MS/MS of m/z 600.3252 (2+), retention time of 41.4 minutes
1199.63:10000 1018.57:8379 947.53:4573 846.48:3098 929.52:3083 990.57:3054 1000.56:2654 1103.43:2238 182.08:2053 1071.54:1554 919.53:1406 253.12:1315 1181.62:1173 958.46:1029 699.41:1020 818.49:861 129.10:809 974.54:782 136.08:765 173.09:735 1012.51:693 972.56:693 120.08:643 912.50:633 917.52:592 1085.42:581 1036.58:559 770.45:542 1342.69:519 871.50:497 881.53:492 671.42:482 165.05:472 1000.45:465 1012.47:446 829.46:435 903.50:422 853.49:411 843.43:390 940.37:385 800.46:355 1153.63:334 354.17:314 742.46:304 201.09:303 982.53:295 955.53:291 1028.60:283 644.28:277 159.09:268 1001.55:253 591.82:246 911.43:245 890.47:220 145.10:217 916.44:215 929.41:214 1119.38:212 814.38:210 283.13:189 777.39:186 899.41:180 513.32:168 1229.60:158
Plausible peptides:
  KLDRSVFTAY (99%)
Molecular formula: C55H86N14O16
Precursor mass error: +1.0 ppm
Backbone bonds with an ion: 8 of 9
Protein's organism: Homo sapiens
Precursor neutral mass: 1198.636 Da
Stretches of unproven order: S5-V6
Labelled peaks:
1199.63:10000 [precursor] 1018.57:8379 [b9] 947.53:4573 [b8] 846.48:3098 [b7] 929.52:3083 [b8-H2O] 990.57:3054 [a9] 1000.56:2654 [b9-H2O] 1103.43:2238 [?] 182.08:2053 [y1] 1071.54:1554 [y9] 919.53:1406 [a8] 253.12:1315 [y2] 1181.62:1173 [?] 958.46:1029 [y8] 699.41:1020 [b6] 818.49:861 [a7] 129.10:809 [?] 974.54:782 [?] 136.08:765 [Y immonium] 173.09:735 [int(TA)] 1012.51:693 [?] 972.56:693 [?] 120.08:643 [F immonium] 912.50:633 [?] 917.52:592 [?] 1085.42:581 [?] 1036.58:559 [?] 770.45:542 [?] 1342.69:519 [?] 871.50:497 [?] 881.53:492 [?] 671.42:482 [?] 165.05:472 [?] 1000.45:465 [?] 1012.47:446 [?] 829.46:435 [b7-NH3] 903.50:422 [?] 853.49:411 [?] 843.43:390 [y7] 940.37:385 [?] 800.46:355 [?] 1153.63:334 [?] 354.17:314 [y3] 742.46:304 [?] 201.09:303 [?] 982.53:295 [?] 955.53:291 [?] 1028.60:283 [?] 644.28:277 [?] 159.09:268 [?] 1001.55:253 [b9-NH3] 591.82:246 [?] 911.43:245 [?] 890.47:220 [?] 145.10:217 [int(TA-CO)] 916.44:215 [?] 929.41:214 [?] 1119.38:212 [?] 814.38:210 [?] 283.13:189 [?] 777.39:186 [?] 899.41:180 [?] 513.32:168 [b4] 1229.60:158 [?]
Likely co-fragmented peptide: AEADGLSTNHW, charge 2, m/z 600.77; its peaks: b2 201.09, y5 644.28, y7 814.38, y8 929.41, y9 1000.45

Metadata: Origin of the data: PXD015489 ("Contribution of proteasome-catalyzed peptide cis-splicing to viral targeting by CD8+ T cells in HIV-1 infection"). The sample was taken from Homo sapiens. Conditions of this sample: strain: C8166; material: T cell line cells; treatment: uninfected; extract: HLA class I-bound peptides (W6/32 immunoprecipitation). Prep note: protease digestion skipped. Mass spectrometer: Orbitrap Fusion Lumos.